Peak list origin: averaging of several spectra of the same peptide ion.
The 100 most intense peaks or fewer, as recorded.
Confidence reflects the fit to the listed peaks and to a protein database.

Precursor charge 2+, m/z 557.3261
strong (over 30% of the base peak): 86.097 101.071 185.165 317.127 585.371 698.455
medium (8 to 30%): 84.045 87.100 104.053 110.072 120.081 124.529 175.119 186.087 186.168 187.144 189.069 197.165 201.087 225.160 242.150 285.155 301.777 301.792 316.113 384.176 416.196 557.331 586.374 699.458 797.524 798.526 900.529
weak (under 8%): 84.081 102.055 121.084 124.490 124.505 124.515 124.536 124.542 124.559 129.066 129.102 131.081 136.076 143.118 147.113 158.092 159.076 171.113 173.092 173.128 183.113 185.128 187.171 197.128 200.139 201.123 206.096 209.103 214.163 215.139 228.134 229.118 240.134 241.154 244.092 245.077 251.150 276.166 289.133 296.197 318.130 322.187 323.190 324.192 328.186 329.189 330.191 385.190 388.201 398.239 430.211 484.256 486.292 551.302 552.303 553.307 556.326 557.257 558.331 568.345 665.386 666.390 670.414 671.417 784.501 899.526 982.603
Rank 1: MGQVLPLVTR (0.99)
Modified residues: none | Elemental formula: C49H88N14O13S | Share of listed intensity explained: 54% | Bond coverage: 7 of 9 | From protein: 3-ketoacyl-CoA thiolase FadI (fadI, P76503) | Location: 1-10
Fragment assignments: 84.045 -> imm(Q-NH3), 86.097 -> imm(L/I), 87.100 -> imm(L/I) M+1, 101.071 -> imm(Q), 104.053 -> imm(M), 158.092 -> y1-NH3, 173.128 -> int(VT-CO), 175.119 -> y1, 183.113 -> int(VT-H2O), 186.087 -> int(GQ), 189.069 -> b2, 200.139 -> int(QV-CO), 201.123 -> int(VT), 228.134 -> int(QV), 276.166 -> y2, 285.155 -> int(GQV), 289.133 -> a3, 317.127 -> b3, 318.130 -> b3 M+1, 388.201 -> a4, 398.239 -> int(GQVL), 416.196 -> b4, 557.331 -> parent(2+), 568.345 -> y5-NH3, 585.371 -> y5, 586.374 -> y5 M+1, 698.455 -> y6, 699.458 -> y6 M+1, 797.524 -> y7, 798.526 -> y7 M+1, 982.603 -> y9

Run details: The sample originates from Escherichia coli. Spectra were acquired by HCD fragmentation.